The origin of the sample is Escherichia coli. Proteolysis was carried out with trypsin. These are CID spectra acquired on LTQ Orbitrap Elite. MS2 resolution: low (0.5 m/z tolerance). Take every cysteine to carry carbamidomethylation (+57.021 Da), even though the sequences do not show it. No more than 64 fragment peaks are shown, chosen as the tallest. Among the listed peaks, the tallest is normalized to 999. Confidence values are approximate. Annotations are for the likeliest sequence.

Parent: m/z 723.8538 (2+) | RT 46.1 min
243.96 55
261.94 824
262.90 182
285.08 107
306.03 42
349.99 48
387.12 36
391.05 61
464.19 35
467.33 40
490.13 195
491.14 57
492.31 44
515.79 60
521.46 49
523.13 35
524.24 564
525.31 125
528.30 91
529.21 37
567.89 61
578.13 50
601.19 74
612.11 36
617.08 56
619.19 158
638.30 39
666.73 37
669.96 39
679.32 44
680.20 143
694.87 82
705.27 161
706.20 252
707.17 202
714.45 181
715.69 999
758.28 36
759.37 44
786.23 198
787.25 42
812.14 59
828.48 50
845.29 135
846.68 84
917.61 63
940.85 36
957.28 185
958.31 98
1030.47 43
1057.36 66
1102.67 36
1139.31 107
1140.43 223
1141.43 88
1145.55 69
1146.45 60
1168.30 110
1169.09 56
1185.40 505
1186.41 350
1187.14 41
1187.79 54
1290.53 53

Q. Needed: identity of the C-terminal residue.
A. Arginine, i.e. R.

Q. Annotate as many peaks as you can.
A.
261.94	y2
391.05	y3
490.13	y4
619.19	y5
524.24	y9^2
666.73	y12^2
285.08	b3
957.28	b9
1185.40	b11
243.96	y2-18
601.19	y5-18
758.28	y6-17
845.29	y7-17
1030.47	y9-17
715.69	precursor-17^2
491.14	y4 isotope
958.31	b9 isotope
1186.41	b11 isotope

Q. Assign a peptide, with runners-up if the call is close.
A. NAVDNASREVESR (99%)